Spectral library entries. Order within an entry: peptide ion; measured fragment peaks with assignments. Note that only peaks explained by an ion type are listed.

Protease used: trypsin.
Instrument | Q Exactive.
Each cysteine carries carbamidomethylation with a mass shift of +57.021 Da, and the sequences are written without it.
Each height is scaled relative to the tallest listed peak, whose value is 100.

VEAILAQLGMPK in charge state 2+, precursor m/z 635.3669
101.0716 6 immonium Q
102.0555 10 immonium E
129.1024 20 y1-H2O
130.0864 7 y1-NH3
147.1132 16 y1
157.1335 24 internal AI-CO
185.1283 13 internal AI
200.1034 7 internal AQ
201.0865 8 internal EA
201.1236 63 a2
226.1557 10 y2-H2O
229.1185 100 b2
242.1500 7 internal QL
244.1657 58 y2
298.2122 6 internal AIL
299.1713 3 internal QLG
300.1560 67 b3
313.1867 9 internal LAQ
314.1703 4 internal EAI
370.2083 7 internal AQLG
375.2051 9 y3
432.2288 10 y4
545.3092 8 y5
673.3724 5 y6
744.4081 23 y7
857.4882 25 y8
1041.6113 11 y10
Conf.: very high, 99%

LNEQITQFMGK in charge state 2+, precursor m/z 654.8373
101.0709 34 immonium Q
102.0556 22 immonium E
104.0537 17 immonium M
120.0814 63 immonium F
129.1029 66 y1-H2O
147.1128 31 y1
186.1243 18 y2-H2O
200.1397 16 a2
204.1349 83 y2
211.1079 49 b2-NH3
216.0987 18 internal NE-CO
226.0829 25 internal NE-H2O
228.1345 78 b2
230.1141 60 internal TQ
240.0983 29 internal EQ-H2O
244.0935 25 internal NE
258.1066 20 internal EQ
335.1757 71 y3
340.1512 13 b3-NH3
357.1785 33 b3
372.1536 23 internal NEQ
377.1812 41 internal TQF
482.2447 68 y4
593.2765 18 y5-NH3
610.3031 15 y5
711.3531 100 y6
824.4331 35 y7
Conf.: very high, 99%

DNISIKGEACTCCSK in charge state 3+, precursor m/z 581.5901
102.0551 6 immonium E
129.1024 100 y1-H2O
130.0863 12 y1-NH3
133.0427 15 immonium C(cam)
147.1123 15 y1
212.0663 16 b2-H2O
213.0505 17 b2-NH3
230.0775 60 b2
234.1444 16 y2
394.1749 16 y3
554.2040 14 y4
655.2527 16 y5
815.2855 13 y6
1072.3900 35 y9
1200.4900 40 y10
Conf.: very high, 99%